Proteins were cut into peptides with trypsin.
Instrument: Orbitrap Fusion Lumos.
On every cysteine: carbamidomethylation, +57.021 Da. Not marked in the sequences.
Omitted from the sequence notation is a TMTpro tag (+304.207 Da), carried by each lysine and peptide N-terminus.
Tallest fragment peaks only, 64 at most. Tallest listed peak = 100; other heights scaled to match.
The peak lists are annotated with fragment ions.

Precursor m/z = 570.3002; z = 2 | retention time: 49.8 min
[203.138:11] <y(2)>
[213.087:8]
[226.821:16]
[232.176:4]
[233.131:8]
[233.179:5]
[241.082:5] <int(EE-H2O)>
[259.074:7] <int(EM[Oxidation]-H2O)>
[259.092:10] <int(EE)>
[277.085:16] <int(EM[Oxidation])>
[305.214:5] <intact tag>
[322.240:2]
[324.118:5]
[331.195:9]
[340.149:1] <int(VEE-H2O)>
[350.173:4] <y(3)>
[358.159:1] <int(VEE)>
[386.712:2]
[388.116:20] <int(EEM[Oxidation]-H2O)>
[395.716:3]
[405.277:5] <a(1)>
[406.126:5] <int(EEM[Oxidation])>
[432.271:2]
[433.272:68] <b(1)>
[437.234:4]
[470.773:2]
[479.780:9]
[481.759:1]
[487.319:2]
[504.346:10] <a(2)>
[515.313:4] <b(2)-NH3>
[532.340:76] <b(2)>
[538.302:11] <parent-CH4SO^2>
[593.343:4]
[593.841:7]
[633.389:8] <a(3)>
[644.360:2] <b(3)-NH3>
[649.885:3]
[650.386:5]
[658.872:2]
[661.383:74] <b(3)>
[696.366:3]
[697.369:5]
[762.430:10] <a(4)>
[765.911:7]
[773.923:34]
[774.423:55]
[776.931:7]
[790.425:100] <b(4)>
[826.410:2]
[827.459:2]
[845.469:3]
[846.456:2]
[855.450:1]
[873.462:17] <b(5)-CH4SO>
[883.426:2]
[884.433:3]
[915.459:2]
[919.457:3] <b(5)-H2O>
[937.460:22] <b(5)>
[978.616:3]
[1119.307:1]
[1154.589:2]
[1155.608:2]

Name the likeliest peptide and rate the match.
1. QVEEM[Oxidation]LA (prob. 99%)